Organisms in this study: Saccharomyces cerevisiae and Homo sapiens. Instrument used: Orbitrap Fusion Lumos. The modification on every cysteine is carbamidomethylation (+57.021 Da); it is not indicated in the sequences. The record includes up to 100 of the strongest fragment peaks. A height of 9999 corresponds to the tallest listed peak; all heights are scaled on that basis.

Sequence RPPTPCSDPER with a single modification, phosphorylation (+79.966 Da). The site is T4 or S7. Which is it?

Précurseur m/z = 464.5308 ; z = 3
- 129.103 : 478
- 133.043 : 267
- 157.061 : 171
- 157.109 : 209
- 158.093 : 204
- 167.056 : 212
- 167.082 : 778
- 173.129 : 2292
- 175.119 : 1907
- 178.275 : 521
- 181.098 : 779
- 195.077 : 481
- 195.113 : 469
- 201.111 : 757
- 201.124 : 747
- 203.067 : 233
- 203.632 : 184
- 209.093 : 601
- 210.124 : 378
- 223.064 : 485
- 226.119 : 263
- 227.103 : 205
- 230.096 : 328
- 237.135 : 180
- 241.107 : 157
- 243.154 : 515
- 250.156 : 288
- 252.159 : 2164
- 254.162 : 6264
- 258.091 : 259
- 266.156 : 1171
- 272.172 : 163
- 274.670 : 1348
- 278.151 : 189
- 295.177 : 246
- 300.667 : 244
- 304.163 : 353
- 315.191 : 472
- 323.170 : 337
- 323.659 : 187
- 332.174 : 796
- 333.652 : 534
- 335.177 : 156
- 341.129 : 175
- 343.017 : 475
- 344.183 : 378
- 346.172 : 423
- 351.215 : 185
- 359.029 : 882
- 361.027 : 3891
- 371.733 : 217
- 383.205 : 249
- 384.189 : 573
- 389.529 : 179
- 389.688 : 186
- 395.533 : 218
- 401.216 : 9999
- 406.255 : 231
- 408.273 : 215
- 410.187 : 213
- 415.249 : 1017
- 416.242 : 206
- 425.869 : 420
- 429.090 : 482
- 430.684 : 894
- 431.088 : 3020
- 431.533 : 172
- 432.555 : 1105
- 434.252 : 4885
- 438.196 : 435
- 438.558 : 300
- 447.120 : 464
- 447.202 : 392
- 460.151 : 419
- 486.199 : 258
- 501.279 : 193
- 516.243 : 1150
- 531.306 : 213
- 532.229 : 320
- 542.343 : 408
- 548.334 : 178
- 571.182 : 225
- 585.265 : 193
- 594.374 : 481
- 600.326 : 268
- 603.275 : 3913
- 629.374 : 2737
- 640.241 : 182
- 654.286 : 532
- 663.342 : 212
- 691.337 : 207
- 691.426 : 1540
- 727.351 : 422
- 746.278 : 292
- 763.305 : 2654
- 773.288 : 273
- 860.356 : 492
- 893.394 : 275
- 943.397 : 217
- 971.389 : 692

Looking at y7++ at 430.684, y5 at 603.275 and y6 at 763.305, the match is with T4, not with S7. The modification is on T4: RPPT[Phospho]PCSDPER.

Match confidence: secure
Explained peaks: 401.216 y3, 254.162 b2, 434.252 b4-H3PO4, 603.275 y5, 763.305 y6, 175.119 y1, 266.156 b5-H3PO4++, 516.243 y4, 430.684 y7++, 201.111 y3++, 209.093 int(PE-H2O), 384.189 y3-NH3, 860.356 y7, 195.113 int(PP), 346.172 b6-H3PO4++, 460.151 int(PCSD), 447.202 b8-H3PO4++, 304.163 y2, 230.096 int(PC-CO), 532.229 b4, 746.278 y6-NH3, 893.394 b8-H3PO4, 133.043 immonium C(cam), 258.091 int(PC), 383.205 y3-H2O, 203.067 int(SD), 943.397 y8-H3PO4, 531.306 b5-H3PO4, 157.109 y1-H2O, 691.337 b6-H3PO4, 227.103 int(PE), 158.093 y1-NH3, 585.265 y5-H2O, 389.688 b7-H3PO4++, 351.215 b3, 237.135 b2-NH3